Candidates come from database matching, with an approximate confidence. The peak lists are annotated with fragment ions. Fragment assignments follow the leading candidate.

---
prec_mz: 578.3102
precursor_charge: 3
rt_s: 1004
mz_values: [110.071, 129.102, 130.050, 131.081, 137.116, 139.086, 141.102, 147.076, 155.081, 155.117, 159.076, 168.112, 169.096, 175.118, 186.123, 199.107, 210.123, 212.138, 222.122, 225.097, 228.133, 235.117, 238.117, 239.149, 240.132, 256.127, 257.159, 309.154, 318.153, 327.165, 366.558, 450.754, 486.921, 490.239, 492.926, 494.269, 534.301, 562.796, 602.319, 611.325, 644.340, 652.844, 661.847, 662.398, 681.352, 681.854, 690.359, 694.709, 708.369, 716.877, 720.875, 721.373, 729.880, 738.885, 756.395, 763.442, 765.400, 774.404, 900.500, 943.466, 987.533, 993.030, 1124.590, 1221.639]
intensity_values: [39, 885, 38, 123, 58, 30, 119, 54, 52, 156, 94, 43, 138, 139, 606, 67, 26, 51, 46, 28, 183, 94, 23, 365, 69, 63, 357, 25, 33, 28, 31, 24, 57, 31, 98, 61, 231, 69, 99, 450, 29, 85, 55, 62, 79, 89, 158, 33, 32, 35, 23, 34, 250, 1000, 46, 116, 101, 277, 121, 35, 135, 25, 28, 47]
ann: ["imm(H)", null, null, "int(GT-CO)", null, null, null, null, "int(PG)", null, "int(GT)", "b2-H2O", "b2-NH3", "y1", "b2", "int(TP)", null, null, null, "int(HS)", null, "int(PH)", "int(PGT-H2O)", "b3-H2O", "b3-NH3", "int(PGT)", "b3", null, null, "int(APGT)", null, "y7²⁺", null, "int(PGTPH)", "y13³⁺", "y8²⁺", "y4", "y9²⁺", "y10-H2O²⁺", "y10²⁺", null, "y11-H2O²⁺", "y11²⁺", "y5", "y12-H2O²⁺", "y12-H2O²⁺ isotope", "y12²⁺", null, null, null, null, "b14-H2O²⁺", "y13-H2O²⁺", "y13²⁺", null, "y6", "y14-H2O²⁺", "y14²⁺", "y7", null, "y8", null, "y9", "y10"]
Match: GKAPGTPHSHTKPYVR (0.99)
PTMs: none
Calculated monoisotopic mass: 1731.9169 Da
Precursor mass error: -4.7 ppm
Cleavages seen: 12 of 15
Organism: Homo sapiens
Observed mass: 1731.909 Da
Residues the ladder does not order: G1-K2, P13-V15

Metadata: The sample was taken from Homo sapiens. MS2 fragmentation method: HCD.